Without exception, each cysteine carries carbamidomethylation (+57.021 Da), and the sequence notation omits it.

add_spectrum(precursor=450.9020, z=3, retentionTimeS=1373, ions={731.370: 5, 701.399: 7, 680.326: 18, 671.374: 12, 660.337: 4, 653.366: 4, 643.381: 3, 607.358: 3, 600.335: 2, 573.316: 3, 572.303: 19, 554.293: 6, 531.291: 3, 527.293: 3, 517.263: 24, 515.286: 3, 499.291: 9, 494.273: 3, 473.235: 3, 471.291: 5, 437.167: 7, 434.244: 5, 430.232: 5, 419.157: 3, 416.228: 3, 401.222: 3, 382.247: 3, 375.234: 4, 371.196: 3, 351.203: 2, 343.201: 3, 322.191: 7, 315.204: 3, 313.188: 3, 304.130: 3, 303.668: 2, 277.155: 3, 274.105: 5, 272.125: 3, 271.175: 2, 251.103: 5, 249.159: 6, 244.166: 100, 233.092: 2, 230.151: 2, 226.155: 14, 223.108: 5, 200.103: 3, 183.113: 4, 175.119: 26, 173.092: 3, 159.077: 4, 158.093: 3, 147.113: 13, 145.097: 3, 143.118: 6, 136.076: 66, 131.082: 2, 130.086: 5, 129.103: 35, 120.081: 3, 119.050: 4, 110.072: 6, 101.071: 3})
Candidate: ATKVDGVYSADPK
Chance of being right: 99%
Elemental formula: C59H95N15O21
Calculated monoisotopic mass: 1349.6827 Da
Error: +1.1 ppm
Explained intensity: 70%
Backbone bonds with an ion: 8 of 12
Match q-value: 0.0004
Protein match: Uridylate kinase (pyrH, A0A095DSH7)
Residues: 160-172
Observed mass: 1349.684 Da
Residues whose order the peaks leave open: A1-T2, K3-D5, A10-D11
Identified fragments: 129.10 is y1-H2O | 130.09 is y1-NH3 | 131.08 is internal SA-CO | 136.08 is immonium Y | 145.10 is a2 | 147.11 is y1 | 159.08 is internal SA | 173.09 is b2 | 223.11 is internal YS-CO | 226.16 is y2-H2O | 230.15 is internal TK | 233.09 is internal YS-H2O | 244.17 is y2 | 251.10 is internal YS | 272.13 is internal VDG | 274.11 is internal SAD | 371.20 is internal VDGV | 382.25 is b4-H2O | 430.23 is y4 | 437.17 is internal YSAD | 515.29 is b5 | 517.26 is y5 | 554.29 is b6-H2O | 572.30 is b6 | 643.38 is a7 | 653.37 is b7-H2O | 671.37 is b7 | 680.33 is y6

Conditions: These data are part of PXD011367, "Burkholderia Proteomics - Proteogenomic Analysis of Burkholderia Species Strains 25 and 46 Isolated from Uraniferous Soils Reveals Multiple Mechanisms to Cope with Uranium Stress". Sample species: Burkholderia sp. H5.7(2011). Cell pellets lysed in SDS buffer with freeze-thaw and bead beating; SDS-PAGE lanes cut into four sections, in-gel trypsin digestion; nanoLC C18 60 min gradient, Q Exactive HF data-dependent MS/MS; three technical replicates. Sample conditions: strain: SRS-46; genome: SAMN08567954; material: cells; treatment: untreated (no uranium); dose: 0 µM uranium; time: 1 day; medium: 4 M medium with 0.04% yeast extract. Cleaved with trypsin.